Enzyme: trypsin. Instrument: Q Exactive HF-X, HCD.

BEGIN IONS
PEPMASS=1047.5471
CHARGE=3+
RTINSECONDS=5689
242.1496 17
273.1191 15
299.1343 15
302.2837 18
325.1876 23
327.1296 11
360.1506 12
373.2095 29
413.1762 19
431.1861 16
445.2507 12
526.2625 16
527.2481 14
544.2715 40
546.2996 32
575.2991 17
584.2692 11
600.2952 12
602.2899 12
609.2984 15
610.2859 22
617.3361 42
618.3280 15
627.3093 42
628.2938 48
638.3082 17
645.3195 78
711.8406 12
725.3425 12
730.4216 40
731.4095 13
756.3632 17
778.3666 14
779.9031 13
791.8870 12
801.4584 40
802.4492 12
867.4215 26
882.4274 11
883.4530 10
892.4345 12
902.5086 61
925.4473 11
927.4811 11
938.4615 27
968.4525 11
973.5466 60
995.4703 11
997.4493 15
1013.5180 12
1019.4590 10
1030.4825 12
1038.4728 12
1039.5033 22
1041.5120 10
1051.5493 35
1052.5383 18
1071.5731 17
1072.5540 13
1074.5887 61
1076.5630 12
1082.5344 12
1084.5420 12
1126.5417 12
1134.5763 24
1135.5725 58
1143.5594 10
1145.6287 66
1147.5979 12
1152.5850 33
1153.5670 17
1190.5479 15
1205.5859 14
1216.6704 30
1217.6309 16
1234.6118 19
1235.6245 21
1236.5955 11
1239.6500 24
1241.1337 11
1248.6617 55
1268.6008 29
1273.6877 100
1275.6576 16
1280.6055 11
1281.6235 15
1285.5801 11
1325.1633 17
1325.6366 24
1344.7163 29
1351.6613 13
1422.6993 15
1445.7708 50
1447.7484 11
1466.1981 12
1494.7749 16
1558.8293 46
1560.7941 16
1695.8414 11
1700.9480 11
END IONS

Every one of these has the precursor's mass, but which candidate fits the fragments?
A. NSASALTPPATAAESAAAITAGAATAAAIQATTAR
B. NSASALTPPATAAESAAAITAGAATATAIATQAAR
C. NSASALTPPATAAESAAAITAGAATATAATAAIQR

Candidate B: NSASALTPPATAAESAAAITAGAATATAIATQAAR.

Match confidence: confident, 99%
Interpreted peaks:
b3	273.1191
b4	360.1506
internal-SALT	373.2095
b5-H2O	413.1762
b5	431.1861
y4	445.2507
b6-H2O	526.2625
b6-NH3	527.2481
b6	544.2715
y5	546.2996
y6	617.3361
b7-H2O	627.3093
b7-NH3	628.2938
b7	645.3195
b8-NH3	725.3425
y7	730.4216
y8	801.4584
y9	902.5086
y10	973.5466
y11	1074.5887
b12	1082.5344
b13-H2O	1135.5725
y12	1145.6287
b13	1153.5670
y13	1216.6704
y28-H2O++	1239.6500
y28++	1248.6617
y14	1273.6877
y15	1344.7163
b15-H2O	1351.6613
b16-H2O	1422.6993
y16	1445.7708
b19	1695.8414
y19	1700.9480